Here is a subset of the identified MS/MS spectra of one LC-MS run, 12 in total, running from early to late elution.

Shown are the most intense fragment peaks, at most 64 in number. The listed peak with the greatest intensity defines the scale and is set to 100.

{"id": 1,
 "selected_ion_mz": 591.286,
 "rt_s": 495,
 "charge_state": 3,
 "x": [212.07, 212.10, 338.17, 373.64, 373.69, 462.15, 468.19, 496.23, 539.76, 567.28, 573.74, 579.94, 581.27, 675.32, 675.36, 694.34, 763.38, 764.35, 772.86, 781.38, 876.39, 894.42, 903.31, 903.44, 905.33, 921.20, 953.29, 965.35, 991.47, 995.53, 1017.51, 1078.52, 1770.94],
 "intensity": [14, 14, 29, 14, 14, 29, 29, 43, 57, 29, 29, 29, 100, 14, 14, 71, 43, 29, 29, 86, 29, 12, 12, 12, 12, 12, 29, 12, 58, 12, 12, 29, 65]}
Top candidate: SHENIISPNSTSSAEAK (confidence 0.90)
Bonds covered: 5 of 16
Precursor neutral mass: 1770.836 Da
Ion assignments:
| m/z | ion |
|---|---|
| 894.42 | y9 |
| 991.47 | y10 |
| 496.23 | y10++ |
| 1078.52 | y11 |
| 539.76 | y11++ |
| 468.19 | b4 |
| 581.27 | b5 |
| 694.34 | b6 |
| 781.38 | b7 |
| 338.17 | y7-H2O++ |
| 876.39 | y9-H2O |
| 763.38 | b7-H2O |
| 764.35 | b7-NH3 |
| 212.10 | int(PN) |

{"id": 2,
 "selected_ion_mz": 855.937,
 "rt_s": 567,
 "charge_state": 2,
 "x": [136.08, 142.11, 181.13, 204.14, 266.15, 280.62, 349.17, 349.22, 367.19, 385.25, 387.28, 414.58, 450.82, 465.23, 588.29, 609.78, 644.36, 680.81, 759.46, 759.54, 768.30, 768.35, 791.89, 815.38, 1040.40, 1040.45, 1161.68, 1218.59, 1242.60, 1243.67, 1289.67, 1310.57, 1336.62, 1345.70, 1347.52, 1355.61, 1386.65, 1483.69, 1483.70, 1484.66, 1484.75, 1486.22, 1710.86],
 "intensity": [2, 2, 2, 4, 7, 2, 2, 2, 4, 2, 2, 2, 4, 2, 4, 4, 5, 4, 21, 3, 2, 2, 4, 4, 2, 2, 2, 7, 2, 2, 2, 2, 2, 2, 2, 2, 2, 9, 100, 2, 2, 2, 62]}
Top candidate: KVPPAPNSTYTSTYGK (confidence 0.90)
Bonds covered: 6 of 15
Precursor neutral mass: 1709.859 Da
Ion assignments:
| m/z | ion |
|---|---|
| 204.14 | y2 |
| 367.19 | y3 |
| 1218.59 | y11 |
| 609.78 | y11++ |
| 1386.65 | y13 |
| 1483.70 | y14 |
| 791.89 | y15++ |
| 1710.86 | parent |
| 266.15 | int(PPA) |
| 136.08 | immonium Y |

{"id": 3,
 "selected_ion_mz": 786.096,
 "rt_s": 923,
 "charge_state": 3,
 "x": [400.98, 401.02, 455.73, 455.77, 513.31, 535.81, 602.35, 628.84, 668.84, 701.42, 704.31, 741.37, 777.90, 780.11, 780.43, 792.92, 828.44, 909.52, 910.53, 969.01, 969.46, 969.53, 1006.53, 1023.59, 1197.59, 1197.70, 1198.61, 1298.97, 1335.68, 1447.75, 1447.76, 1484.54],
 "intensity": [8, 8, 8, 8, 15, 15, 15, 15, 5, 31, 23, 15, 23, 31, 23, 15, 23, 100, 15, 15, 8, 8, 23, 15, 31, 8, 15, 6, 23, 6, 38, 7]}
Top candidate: LRENNKDLVDHIHAVSIGPTK (confidence 0.90)
Bonds covered: 5 of 20
Precursor neutral mass: 2355.266 Da
Ion assignments:
| m/z | ion |
|---|---|
| 602.35 | y6 |
| 701.42 | y7 |
| 909.52 | y9 |
| 1447.76 | b12 |
| 792.92 | b13++ |
| 828.44 | b14++ |
| 1006.53 | b18++ |
| 628.84 | y12-H2O++ |
| 969.01 | b17-H2O++ |
| 780.43 | parent-NH3+++ |

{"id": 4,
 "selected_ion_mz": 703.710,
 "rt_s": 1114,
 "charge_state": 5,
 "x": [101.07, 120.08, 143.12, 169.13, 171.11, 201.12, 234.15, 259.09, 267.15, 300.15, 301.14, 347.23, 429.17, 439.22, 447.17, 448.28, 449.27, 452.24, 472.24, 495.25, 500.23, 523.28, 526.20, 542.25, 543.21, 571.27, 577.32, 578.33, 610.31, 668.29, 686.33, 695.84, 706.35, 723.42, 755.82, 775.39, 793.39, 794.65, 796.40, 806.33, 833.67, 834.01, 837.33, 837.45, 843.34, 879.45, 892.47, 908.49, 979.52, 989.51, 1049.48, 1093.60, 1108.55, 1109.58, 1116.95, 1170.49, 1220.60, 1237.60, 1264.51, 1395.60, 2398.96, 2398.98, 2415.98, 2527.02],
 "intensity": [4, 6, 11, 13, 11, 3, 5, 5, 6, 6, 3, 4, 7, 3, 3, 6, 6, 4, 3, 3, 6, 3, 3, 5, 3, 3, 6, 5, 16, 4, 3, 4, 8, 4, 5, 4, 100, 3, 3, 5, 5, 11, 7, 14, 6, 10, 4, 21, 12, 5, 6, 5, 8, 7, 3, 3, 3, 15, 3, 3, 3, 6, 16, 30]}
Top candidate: FFYHDNKDTPEDFTDEHDSGQPVSEETLSK (confidence 0.90)
Bonds covered: 8 of 29
Precursor neutral mass: 3513.514 Da
Ion assignments:
| m/z | ion |
|---|---|
| 234.15 | y2 |
| 347.23 | y3 |
| 448.28 | y4 |
| 577.32 | y5 |
| 706.35 | y6 |
| 793.39 | y7 |
| 892.47 | y8 |
| 989.51 | y9 |
| 495.25 | y9++ |
| 775.39 | y7-H2O |
| 1116.95 | y20-NH3++ |
| 806.33 | b6-H2O |
| 267.15 | a2 |
| 447.17 | int(SEET) |
| 542.25 | int(PVSEE) |
| 120.08 | immonium F |
Further peaks fit a co-eluting peptide: AVEEAANISASFAK (2+), giving b5 500.23, b6 571.27, y8 837.45, y9 908.49, y10 979.52, y12 1237.60

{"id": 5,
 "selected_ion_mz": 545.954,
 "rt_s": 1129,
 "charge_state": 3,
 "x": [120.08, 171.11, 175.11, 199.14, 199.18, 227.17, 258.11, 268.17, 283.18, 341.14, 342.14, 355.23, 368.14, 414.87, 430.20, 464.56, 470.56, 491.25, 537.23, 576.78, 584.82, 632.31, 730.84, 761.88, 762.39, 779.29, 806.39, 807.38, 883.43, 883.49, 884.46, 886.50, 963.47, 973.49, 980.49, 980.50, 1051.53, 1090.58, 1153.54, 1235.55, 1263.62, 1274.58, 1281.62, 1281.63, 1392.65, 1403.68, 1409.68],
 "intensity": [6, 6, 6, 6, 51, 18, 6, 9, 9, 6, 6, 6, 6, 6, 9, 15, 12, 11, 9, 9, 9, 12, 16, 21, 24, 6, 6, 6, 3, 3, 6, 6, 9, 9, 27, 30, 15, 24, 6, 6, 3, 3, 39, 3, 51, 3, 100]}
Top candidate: LLQETAPGKFNFDR (confidence 0.90)
Bonds covered: 6 of 13
Precursor neutral mass: 1634.840 Da
Ion assignments:
| m/z | ion |
|---|---|
| 883.43 | y7 |
| 980.50 | y8 |
| 1051.53 | y9 |
| 1281.62 | y11 |
| 1409.68 | y12 |
| 470.56 | y12+++ |
| 761.88 | y13++ |
| 355.23 | b3 |
| 963.47 | y8-NH3 |
| 1263.62 | y11-H2O |
| 632.31 | y11-H2O++ |
| 1392.65 | y12-NH3 |
| 199.18 | a2 |
| 258.11 | int(QE) |
| 120.08 | immonium F |

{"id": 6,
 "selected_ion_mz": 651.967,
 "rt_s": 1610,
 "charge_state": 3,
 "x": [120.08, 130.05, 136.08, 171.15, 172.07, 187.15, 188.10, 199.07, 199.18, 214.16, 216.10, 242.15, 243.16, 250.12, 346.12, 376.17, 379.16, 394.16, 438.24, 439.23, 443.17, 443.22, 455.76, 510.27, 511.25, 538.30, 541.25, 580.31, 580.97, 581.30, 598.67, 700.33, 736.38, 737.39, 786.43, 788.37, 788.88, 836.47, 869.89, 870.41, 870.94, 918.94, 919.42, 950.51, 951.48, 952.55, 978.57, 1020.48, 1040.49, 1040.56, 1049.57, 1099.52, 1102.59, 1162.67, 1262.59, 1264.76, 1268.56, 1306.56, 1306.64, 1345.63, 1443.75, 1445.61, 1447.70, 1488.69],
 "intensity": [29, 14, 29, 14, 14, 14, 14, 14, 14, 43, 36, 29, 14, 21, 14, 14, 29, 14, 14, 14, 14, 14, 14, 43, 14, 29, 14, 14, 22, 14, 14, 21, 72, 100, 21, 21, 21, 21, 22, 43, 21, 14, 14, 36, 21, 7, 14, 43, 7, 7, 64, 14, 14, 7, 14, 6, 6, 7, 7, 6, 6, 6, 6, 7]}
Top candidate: TNYPDTEITDFFPEHK (confidence 0.90)
Bonds covered: 6 of 15
Precursor neutral mass: 1952.879 Da
Ion assignments:
| m/z | ion |
|---|---|
| 510.27 | y4 |
| 919.42 | y7 |
| 1020.48 | y8 |
| 1262.59 | y10 |
| 788.37 | y13++ |
| 869.89 | y14++ |
| 216.10 | b2 |
| 379.16 | b3 |
| 1345.63 | y11-H2O |
| 199.07 | b2-NH3 |
| 188.10 | a2 |
| 346.12 | int(DTE) |
| 136.08 | immonium Y |

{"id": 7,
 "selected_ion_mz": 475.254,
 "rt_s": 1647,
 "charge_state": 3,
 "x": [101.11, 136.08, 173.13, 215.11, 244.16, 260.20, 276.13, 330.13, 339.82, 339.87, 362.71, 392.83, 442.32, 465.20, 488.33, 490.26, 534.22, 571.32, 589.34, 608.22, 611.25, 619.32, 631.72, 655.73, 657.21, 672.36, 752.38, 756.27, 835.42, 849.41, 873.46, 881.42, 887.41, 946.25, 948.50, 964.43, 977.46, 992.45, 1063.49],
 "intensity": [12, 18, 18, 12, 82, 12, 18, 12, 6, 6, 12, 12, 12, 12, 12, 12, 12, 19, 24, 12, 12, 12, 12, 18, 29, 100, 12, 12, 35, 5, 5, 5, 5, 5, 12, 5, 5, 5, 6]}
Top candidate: VTFQLYDDVVPK (confidence 0.90)
Bonds covered: 4 of 11
Precursor neutral mass: 1422.740 Da
Ion assignments:
| m/z | ion |
|---|---|
| 244.16 | y2 |
| 672.36 | y6 |
| 835.42 | y7 |
| 948.50 | y8 |
| 589.34 | b5 |
| 571.32 | b5-H2O |
| 849.41 | b7-H2O |
| 964.43 | b8-H2O |
| 173.13 | a2 |
| 276.13 | int(FQ) |
| 330.13 | int(DDV) |
| 490.26 | int(TFQL) |
| 136.08 | immonium Y |

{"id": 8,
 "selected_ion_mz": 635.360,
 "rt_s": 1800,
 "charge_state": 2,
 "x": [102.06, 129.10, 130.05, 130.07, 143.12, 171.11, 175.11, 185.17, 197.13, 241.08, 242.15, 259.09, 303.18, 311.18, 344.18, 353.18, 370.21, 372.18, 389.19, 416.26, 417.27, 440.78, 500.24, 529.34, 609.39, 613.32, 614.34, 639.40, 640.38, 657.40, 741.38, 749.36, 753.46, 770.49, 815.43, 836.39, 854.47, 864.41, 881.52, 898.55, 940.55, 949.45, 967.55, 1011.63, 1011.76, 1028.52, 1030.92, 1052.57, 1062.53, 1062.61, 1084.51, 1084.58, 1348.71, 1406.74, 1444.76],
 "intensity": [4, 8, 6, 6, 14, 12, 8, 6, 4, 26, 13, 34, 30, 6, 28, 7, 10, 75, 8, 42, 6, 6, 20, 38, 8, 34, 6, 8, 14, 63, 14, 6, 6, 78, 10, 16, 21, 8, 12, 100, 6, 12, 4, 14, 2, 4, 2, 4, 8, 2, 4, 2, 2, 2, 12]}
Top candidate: (+42.01)-SEIQLQILQR (confidence 0.99)
Bonds covered: 7 of 9
Precursor neutral mass: 1268.705 Da
Ion assignments:
| m/z | ion |
|---|---|
| 303.18 | y2 |
| 416.26 | y3 |
| 529.34 | y4 |
| 657.40 | y5 |
| 770.49 | y6 |
| 898.55 | y7 |
| 1011.63 | y8 |
| 259.09 | b2 |
| 372.18 | b3 |
| 500.24 | b4 |
| 613.32 | b5 |
| 741.38 | b6 |
| 854.47 | b7 |
| 967.55 | b8 |
| 640.38 | y5-NH3 |
| 753.46 | y6-NH3 |
| 881.52 | y7-NH3 |
| 241.08 | b2-H2O |
| 102.06 | a1 |
| 344.18 | a3 |
| 370.21 | int(QLQ) |

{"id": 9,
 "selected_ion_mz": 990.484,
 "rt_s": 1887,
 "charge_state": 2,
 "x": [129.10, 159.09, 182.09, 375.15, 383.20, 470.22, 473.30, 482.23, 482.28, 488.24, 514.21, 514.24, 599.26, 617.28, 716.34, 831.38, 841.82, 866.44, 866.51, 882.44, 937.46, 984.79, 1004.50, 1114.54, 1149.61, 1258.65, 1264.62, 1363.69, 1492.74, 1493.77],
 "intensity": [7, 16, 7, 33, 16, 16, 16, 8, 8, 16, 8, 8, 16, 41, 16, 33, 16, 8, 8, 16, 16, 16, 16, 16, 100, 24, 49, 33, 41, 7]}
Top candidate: SETGIEVDPSVMFDVQVK (confidence 0.90)
Bonds covered: 8 of 17
Precursor neutral mass: 1978.953 Da
Ion assignments:
| m/z | ion |
|---|---|
| 473.30 | y4 |
| 866.44 | y7 |
| 1149.61 | y10 |
| 1264.62 | y11 |
| 1363.69 | y12 |
| 1492.74 | y13 |
| 882.44 | y16++ |
| 375.15 | b4 |
| 488.24 | b5 |
| 617.28 | b6 |
| 716.34 | b7 |
| 831.38 | b8 |
| 1114.54 | b11 |
| 129.10 | y1-H2O |
| 470.22 | b5-H2O |

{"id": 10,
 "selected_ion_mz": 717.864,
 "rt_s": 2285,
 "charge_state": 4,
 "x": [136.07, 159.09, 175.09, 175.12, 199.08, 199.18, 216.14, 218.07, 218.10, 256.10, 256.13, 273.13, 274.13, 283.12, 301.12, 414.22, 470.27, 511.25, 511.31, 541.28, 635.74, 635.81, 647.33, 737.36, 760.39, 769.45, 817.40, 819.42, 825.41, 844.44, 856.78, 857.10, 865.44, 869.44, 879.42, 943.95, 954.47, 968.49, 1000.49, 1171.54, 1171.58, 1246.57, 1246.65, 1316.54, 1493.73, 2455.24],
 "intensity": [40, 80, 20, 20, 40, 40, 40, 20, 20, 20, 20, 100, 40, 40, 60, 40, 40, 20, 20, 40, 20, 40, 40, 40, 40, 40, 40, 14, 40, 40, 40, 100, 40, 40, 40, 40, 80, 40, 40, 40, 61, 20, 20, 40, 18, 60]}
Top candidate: NWILDQVIEKTEESEGKDLSYLMK (confidence 0.90)
Bonds covered: 8 of 23
Precursor neutral mass: 2867.427 Da
Ion assignments:
| m/z | ion |
|---|---|
| 635.81 | y11++ |
| 879.42 | y15++ |
| 943.95 | y16++ |
| 1171.58 | y20++ |
| 2455.24 | y21 |
| 856.78 | y22+++ |
| 301.12 | b2 |
| 414.22 | b3 |
| 869.44 | b7 |
| 1000.49 | b17++ |
| 283.12 | b2-H2O |
| 273.13 | a2 |
| 159.09 | immonium W |

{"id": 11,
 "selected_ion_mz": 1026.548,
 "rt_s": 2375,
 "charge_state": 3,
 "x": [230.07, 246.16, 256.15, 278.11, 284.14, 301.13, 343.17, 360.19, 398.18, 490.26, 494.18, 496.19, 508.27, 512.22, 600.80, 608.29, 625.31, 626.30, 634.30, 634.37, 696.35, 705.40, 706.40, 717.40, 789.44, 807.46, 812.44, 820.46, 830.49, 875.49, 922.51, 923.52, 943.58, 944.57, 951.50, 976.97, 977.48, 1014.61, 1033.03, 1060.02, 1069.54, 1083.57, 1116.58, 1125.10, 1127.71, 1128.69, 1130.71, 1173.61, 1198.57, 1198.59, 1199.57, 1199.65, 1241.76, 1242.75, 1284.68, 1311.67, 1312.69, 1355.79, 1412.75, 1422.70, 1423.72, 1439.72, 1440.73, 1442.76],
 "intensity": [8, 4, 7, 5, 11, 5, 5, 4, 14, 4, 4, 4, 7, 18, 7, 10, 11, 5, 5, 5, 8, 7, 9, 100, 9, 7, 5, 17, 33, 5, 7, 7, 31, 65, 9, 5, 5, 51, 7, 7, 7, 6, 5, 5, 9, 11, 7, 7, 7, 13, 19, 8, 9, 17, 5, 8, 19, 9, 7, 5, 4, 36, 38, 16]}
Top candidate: LIHGVNATYNDIQPWNNLALLPLFNAR (confidence 0.99)
Bonds covered: 14 of 26
Precursor neutral mass: 3076.622 Da
Ion assignments:
| m/z | ion |
|---|---|
| 246.16 | y2 |
| 717.40 | y6 |
| 830.49 | y7 |
| 943.58 | y8 |
| 1014.61 | y9 |
| 1127.71 | y10 |
| 1241.76 | y11 |
| 1355.79 | y12 |
| 634.37 | b6 |
| 705.40 | b7 |
| 1083.57 | b10 |
| 1198.59 | b11 |
| 1311.67 | b12 |
| 1439.72 | b13 |
| 343.17 | y3-NH3 |
| 951.50 | b9-H2O |
| 1422.70 | b13-NH3 |
| 398.18 | int(PWN) |
| 512.22 | int(PWNN) |
| 625.31 | int(PWNNL) |
| 696.35 | int(PWNNLA) |
| 1440.73 | b13 13C |

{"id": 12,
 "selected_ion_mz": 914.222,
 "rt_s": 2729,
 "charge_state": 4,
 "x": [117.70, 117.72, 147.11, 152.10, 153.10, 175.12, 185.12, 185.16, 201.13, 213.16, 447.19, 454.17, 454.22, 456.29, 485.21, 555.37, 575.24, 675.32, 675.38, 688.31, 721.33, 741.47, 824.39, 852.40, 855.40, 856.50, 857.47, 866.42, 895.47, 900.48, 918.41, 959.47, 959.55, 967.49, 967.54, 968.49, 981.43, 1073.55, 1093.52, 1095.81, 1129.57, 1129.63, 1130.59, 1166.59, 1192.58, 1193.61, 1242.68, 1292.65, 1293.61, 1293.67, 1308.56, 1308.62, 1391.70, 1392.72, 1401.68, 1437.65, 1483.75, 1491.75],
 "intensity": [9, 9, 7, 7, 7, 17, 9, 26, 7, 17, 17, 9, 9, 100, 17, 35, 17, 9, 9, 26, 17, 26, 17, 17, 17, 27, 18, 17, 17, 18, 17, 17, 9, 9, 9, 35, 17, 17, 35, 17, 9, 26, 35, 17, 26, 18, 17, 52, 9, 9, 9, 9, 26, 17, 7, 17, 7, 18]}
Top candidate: IVPGYEQLYEITNESLQSVVVYGSEDSVVPAIR (confidence 0.90)
Bonds covered: 10 of 32
Precursor neutral mass: 3652.859 Da
Ion assignments:
| m/z | ion |
|---|---|
| 456.29 | y4 |
| 555.37 | y5 |
| 741.47 | y7 |
| 856.50 | y8 |
| 1129.57 | y11 |
| 1292.65 | y12 |
| 1391.70 | y13 |
| 213.16 | b2 |
| 900.48 | b8 |
| 1192.58 | b10 |
| 968.49 | y9-NH3 |
| 1166.59 | y22-NH3++ |
| 185.16 | a2 |
| 447.19 | int(PGYE) |

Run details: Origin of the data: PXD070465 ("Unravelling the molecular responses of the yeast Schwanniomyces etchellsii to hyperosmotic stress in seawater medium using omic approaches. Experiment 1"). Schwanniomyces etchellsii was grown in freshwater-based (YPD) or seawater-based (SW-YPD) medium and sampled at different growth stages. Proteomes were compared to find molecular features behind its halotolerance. Experimental condition: organism: Schwanniomyces etchellsii; strain: CECT 11406; material: yeast cells. Digestion was done with trypsin. The data come from TripleTOF 6600+.